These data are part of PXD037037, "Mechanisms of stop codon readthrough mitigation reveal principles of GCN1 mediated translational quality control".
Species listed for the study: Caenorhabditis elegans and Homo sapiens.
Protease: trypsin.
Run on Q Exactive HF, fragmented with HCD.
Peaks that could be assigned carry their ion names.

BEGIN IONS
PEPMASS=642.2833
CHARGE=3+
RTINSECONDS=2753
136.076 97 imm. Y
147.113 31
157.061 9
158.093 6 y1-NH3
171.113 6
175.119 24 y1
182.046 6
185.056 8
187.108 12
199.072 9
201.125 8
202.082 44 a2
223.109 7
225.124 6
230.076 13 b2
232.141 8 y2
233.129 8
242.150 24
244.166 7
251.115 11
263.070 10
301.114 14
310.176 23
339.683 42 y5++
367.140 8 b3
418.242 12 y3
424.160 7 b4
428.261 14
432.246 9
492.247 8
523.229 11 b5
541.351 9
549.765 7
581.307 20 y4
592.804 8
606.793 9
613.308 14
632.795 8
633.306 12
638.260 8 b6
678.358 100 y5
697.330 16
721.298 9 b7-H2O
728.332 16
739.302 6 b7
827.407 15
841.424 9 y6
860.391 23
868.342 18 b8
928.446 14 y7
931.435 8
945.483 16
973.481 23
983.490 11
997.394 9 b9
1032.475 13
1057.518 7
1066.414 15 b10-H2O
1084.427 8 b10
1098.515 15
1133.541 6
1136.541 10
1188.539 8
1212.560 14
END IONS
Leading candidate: DNHGVDTEESYPYK(cm)GR
Match probability: 75%
Precursor neutral mass: 1923.828 Da